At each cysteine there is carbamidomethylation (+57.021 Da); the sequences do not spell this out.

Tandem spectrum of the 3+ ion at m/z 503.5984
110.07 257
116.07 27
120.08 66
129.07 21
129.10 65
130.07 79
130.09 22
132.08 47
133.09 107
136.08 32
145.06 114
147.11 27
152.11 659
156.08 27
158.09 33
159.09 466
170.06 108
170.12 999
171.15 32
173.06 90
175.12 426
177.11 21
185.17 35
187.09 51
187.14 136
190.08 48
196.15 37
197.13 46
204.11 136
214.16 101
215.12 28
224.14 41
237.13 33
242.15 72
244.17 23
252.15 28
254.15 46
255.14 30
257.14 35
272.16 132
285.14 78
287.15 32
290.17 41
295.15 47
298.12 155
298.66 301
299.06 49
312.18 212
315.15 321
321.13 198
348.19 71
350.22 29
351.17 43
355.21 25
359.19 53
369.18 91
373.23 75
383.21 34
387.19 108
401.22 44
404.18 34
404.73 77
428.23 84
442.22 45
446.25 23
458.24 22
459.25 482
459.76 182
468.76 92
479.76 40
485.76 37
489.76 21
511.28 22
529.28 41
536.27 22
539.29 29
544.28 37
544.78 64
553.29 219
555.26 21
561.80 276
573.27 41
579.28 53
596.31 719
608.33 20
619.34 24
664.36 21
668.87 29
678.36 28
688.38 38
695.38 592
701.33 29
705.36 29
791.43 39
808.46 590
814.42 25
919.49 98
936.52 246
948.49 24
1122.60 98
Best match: DGK[hydroxyisobutyryl]WQIVHFHR (fairly high)
Modifications: hydroxyisobutyrylation on K3
Calculated monoisotopic mass: 1507.7684 Da
Precursor error: +3.3 ppm
Explained intensity: 63%
Organism: Mus musculus
Observed mass: 1507.773 Da
Residues whose order the peaks leave open: D1-G2
Labelled peaks:
596.31,y4
695.38,y5
808.46,y6
459.25,y3
159.09,imm W
175.12,y1
315.15,int. WQ
298.66,y4++
561.80,y8++
110.07,imm H
936.52,y7
553.29,y8-NH3++
312.18,y2
272.16,int. GK[hydroxyisobutyryl]
145.06,a2
387.19,b3
214.16,int. QI-CO
1122.60,y8
919.49,y7-NH3
468.76,y7++
369.18,b3-H2O
173.06,b2
428.23,int. WQI
285.14,int. HF
404.73,y6++
242.15,int. QI
348.19,y5++
120.08,imm F
359.19,a3
579.28,y4-NH3
295.15,y2-NH3
442.22,y3-NH3
351.17,b5++
529.28,int. K[hydroxyisobutyryl]WQ
573.27,b4
791.43,y6-NH3
257.14,int. HF-CO
237.13,int. VH
158.09,y1-NH3
287.15,int. WQ-CO
701.33,b5
668.87,y9++
350.22,int. IVH
814.42,b6
244.17,int. GK[hydroxyisobutyryl]-CO
458.24,int. GK[hydroxyisobutyryl]W
555.26,b4-H2O

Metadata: Organism of origin: Mus musculus. Brain tissue lysed in 8 M urea, reduced, alkylated, trypsin digested; lactylpeptides enriched with pan anti-lactyllysine antibody beads; nanoLC (EASY-nLC 1000, 15 cm C18) on Q Exactive Plus, DDA top 12. Cleavage enzyme: trypsin. Mass spectrometer Q Exactive Plus, fragmentation HCD.